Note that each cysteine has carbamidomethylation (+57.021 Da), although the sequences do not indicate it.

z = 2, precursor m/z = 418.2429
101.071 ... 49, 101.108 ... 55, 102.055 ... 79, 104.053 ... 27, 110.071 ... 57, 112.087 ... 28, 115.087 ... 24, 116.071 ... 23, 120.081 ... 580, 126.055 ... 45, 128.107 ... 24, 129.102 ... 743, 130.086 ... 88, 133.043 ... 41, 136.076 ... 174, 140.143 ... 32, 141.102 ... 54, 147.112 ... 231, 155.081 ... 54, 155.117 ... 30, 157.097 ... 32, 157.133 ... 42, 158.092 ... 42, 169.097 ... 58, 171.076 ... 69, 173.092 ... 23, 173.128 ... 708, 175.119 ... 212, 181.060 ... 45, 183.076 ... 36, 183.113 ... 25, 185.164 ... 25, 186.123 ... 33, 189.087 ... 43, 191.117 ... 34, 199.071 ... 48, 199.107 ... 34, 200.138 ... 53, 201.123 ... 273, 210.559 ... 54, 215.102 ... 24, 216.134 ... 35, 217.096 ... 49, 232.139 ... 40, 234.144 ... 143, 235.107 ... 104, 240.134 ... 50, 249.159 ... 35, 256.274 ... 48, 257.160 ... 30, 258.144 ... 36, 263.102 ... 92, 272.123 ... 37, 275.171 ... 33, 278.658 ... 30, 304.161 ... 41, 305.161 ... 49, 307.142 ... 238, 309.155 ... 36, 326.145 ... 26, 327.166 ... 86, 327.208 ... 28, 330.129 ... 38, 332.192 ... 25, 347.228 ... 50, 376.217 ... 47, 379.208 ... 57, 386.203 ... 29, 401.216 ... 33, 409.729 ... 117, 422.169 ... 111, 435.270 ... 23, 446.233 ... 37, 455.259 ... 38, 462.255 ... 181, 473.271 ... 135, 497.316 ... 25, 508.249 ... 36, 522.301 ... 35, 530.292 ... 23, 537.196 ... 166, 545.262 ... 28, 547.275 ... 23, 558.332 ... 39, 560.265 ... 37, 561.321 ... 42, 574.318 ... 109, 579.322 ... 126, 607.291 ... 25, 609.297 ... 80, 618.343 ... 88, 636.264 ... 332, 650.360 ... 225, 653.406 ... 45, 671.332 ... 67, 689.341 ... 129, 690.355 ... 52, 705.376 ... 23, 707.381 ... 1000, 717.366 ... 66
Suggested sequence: KGAGSIFR
Assignment confidence: confident
Alternatives: -
Mods: none
Elemental formula: C37H62N12O10
Calculated monoisotopic mass: 834.4712 Da
Mass error: +0.1 ppm
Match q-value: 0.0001
Identified fragments:
| m/z | ion |
|---|---|
| 175.119 | y1 +R |
| 435.270 | y3 +IF |
| 522.301 | y4 +S |
| 579.322 | y5 +G |
| 650.360 | y6 +A |
| 707.381 | y7 +G |
| 186.123 | b2 +KG |
| 257.160 | b3 +A |
| 401.216 | b5 +GS |
| 158.092 | y1-NH3 |
| 305.161 | y2-NH3 |
| 690.355 | y7-NH3 |
| 169.097 | b2-NH3 |
| 240.134 | b3-NH3 |
| 101.108 | a1 |
| 409.729 | parent-NH3++ |
| 258.144 | internal-GSI |
| 112.087 | imm(R-NH3) |
| 120.081 | imm(F) |

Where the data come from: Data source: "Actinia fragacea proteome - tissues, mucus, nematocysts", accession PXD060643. The material is from Actinia fragacea. Conditions of this sample: material: nematocysts; extract: SDT buffer protein extract, trypsin digest. Protease: trypsin. Data acquired on Q Exactive HF.